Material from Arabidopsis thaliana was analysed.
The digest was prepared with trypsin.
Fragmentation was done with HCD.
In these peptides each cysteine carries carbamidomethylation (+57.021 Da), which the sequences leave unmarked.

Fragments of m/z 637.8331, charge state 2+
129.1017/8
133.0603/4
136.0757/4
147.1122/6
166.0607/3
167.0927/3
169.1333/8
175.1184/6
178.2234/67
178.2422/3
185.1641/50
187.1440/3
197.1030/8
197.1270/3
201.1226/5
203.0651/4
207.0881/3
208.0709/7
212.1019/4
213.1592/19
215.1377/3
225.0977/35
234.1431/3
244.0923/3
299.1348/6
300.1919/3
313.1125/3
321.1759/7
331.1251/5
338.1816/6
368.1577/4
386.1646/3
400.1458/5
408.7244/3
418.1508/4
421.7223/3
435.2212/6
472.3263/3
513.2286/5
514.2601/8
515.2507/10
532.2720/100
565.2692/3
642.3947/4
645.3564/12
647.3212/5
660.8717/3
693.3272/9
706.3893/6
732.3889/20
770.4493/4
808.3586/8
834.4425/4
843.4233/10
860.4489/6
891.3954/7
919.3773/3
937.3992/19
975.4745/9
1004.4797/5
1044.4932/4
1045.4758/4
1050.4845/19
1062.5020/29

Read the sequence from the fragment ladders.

Precursor m/z 637.8331 at 2+ works out to 1273.652 Da neutral mass.

y series from the C-terminal end, starting value H2O + H+ (19.018):
y1 147.1122: +128.0944 = K
y2 234.1431: +87.0309 = S
y3 321.1759: +87.0328 = S
y4 435.2212: +114.0453 = N
y5 532.2720: +97.0508 = P
y6 645.3564: +113.0844 = L/I
y7 732.3889: +87.0325 = S
y8 860.4489: +128.0600 = Q
y9 975.4745: +115.0256 = D
y10 1062.5020: +87.0275 = S
From the final y ion to the whole peptide (MH+): 212.16 = perhaps L/I + V (order unknown)

The b ions, taken from the N-terminus, build up from a proton (1.007):
b2 213.1592: +212.1519 = perhaps L/I + V (order unknown)
b3 300.1919: +87.0327 = S

These steps get as far as <212.1519>SDQSLPNSSK, leaving the gaps open. L is written for L/I.

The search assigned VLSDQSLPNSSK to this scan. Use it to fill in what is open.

212.1519: VL, 212.152 by calculation
The whole peptide comes to 1273.651 Da, against 1273.652 measured.

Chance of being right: 0.99
Identified fragments: 532.2720: y5+, 185.1641: a2+, 1062.5020: y10+, 732.3889: y7+, 213.1592: b2+, 645.3564: y6+, 843.4233: y8-NH3+, 515.2507: y5-NH3+, 975.4745: y9+, 129.1017: y1-H2O+, 514.2601: y5-H2O+, 321.1759: y3+, 147.1122: y1+, 299.1348: internal PNS, 435.2212: y4+, 860.4489: y8+, 201.1226: internal LS, 331.1251: internal SDQ, 203.0651: internal SD, 1045.4758: y10-NH3+, 212.1019: internal PN, 1044.4932: y10-H2O+, 300.1919: b3+, 313.1125: internal SDQ-H2O, 244.0923: internal DQ, 234.1431: y2+, 386.1646: internal PNSS, 421.7223: y8-H2O++